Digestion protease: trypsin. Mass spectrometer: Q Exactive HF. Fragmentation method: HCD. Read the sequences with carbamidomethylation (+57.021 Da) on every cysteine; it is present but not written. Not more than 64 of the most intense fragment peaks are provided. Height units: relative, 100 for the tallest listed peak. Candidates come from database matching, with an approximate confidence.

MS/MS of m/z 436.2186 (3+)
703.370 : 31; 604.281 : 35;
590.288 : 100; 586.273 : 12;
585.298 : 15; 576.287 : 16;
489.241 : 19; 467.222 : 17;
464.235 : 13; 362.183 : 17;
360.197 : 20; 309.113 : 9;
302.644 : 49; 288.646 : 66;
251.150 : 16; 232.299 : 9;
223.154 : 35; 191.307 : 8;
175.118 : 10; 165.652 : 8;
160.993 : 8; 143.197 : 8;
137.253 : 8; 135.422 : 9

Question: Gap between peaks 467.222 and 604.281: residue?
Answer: A difference of 137.059 is observed; it matches histidine (H), residue mass 137.059.

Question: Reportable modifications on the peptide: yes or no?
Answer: No, there is none to report.

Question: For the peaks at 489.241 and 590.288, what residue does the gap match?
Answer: The residue mass of threonine (T) is 101.048, which matches the gap of 101.047.

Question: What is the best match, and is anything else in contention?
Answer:
* HIESHLTEQGR, very high, 99%

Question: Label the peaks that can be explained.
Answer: 175.118 -> y1, 360.197 -> y3, 489.241 -> y4, 590.288 -> y5, 703.370 -> y6, 464.235 -> y8(2+), 585.298 -> y10(2+), 251.150 -> b2, 467.222 -> b4, 604.281 -> b5, 302.644 -> b5(2+), 576.287 -> y10-18(2+), 362.183 -> b3-18, 586.273 -> b5-18, 223.154 -> a2

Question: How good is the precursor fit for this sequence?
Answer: Error -6.6 ppm vs. calculated m/z 436.2215.